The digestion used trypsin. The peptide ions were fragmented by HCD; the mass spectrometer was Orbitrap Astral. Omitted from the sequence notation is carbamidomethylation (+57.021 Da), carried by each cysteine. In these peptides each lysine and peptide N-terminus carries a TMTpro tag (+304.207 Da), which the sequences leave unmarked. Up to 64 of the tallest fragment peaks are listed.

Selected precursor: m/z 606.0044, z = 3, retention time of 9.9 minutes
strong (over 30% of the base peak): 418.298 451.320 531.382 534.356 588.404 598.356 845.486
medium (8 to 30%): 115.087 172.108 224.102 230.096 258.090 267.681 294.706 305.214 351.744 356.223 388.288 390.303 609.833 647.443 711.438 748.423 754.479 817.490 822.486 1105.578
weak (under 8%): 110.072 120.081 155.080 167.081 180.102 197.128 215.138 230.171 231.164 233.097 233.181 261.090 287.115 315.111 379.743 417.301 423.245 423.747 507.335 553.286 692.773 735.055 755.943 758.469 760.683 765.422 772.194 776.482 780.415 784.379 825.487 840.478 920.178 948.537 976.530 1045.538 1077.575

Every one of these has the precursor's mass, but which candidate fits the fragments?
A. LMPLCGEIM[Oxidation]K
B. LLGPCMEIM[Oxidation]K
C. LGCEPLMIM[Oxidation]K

Candidate B, LLGPCMEIM[Oxidation]K.

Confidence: 99%
Matched peaks:
* 588.40 = b3+
* 418.30 = b1+
* 598.36 = y2+
* 534.36 = y2-CH4SO+
* 451.32 = y1+
* 531.38 = b2+
* 845.49 = b5+
* 647.44 = y3-CH4SO+
* 305.21 = intact tag
* 711.44 = y3+
* 390.30 = a1+
* 356.22 = y3++
* 1105.58 = b7+
* 817.49 = a5+
* 230.10 = internal PC-CO
* 258.09 = internal PC
* 840.48 = y4+
* 261.09 = internal ME
* 948.54 = a6+
* 976.53 = b6+
* 1077.58 = a7+
* 233.10 = internal ME-CO
* 155.08 = internal GP
* 776.48 = y4-CH4SO+
* 315.11 = internal GPC